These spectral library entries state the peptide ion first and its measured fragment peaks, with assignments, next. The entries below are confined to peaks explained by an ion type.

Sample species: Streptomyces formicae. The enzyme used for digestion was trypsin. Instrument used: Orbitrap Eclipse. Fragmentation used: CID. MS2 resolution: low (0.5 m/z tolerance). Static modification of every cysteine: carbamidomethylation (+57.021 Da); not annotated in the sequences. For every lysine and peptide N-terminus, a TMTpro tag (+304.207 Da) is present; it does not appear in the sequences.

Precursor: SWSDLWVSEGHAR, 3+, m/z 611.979
378.11 10 y(7)^2
440.25 26 y(4)
447.28 11 b(5)^2
471.23 16 y(8)^2
527.84 15 y(9)^2
540.25 39 b(6)^2
569.32 26 y(5)
578.20 9 b(2)
585.45 11 y(10)^2
589.68 13 b(7)^2
656.32 100 y(6)
657.27 19 y(6) M+1
755.37 54 y(7)
756.38 14 y(7) M+1
780.43 43 b(4)
781.43 11 b(4) M+1
830.40 9 b(12)^2
893.48 93 b(5)
894.44 24 b(5) M+1
941.38 24 y(8)
942.45 9 y(8) M+1
1079.50 21 b(6)
1080.53 9 b(6) M+1
ID confidence: very strong

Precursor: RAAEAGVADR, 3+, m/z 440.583
175.12 22 y(1)
344.16 3 y(3)-NH3
361.19 4 y(3)
366.64 10 b(4)^2
434.64 9 precursor-H2O^3
515.80 9 b(8)^2
517.30 7 y(5)
573.31 100 b(9)^2
586.44 3 b(3)-NH3
588.28 10 y(6)
ID confidence: very strong

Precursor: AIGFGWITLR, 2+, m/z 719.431
376.24 40 b(1)
489.33 45 b(2)
675.43 38 b(4)-H2O
688.44 22 y(5)
710.60 100 precursor-H2O^2
728.52 22 y(6)-NH3
936.58 25 b(6)
949.53 51 y(8)
1049.62 27 b(7)
1062.61 66 y(9)
ID confidence: very strong

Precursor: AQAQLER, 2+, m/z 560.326
175.09 11 y(1)
287.10 6 y(2)-NH3
376.19 19 b(1)
400.15 14 y(3)-NH3
504.31 21 b(2)
528.27 11 y(4)-NH3
545.18 7 y(4)
551.32 32 precursor-H2O^2
575.31 14 b(3)
616.38 11 y(5)
703.39 41 b(4)
744.35 17 y(6)
816.56 32 b(5)
945.54 100 b(6)
946.68 5 b(6) M+1
ID confidence: very strong

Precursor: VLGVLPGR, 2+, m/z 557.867
312.16 5 y(3)-NH3
329.21 4 y(3)
376.28 4 a(1)
404.26 15 b(1)
517.49 100 b(2)
598.42 5 y(6)
673.45 6 b(4)
711.49 21 y(7)
786.60 16 b(5)
ID confidence: very strong